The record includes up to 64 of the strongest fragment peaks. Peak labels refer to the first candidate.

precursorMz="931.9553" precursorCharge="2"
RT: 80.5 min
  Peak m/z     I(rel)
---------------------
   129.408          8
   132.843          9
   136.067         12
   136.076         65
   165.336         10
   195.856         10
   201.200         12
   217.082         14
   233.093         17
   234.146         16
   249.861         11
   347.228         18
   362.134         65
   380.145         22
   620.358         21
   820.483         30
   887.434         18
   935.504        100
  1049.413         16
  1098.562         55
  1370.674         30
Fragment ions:
935.504 → y9
362.134 → b3-H2O
136.076 → Y immonium
1098.562 → y10
1370.674 → y13
820.483 → y8
380.145 → b3
620.358 → y6
347.228 → y3
233.093 → b2-H2O
234.146 → y2
217.082 → int SE
Suggested sequence: YSELGNTYN[Deamidated]SITTALSK
How sure: confident
Modifications: deamidation on N9
Mass error: +0.8 ppm
Share of listed intensity explained: 81%
Backbone bonds with an ion: 8 of 16
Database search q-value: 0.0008
Precursor neutral mass: 1861.896 Da
Residues the ladder does not order: Y1-E3, G5-T7, S10-I11, T12-A14, S16-K17

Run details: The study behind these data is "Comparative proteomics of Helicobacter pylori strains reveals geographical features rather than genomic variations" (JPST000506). Sample details: organism: Helicobacter pylori. Digest: trypsin.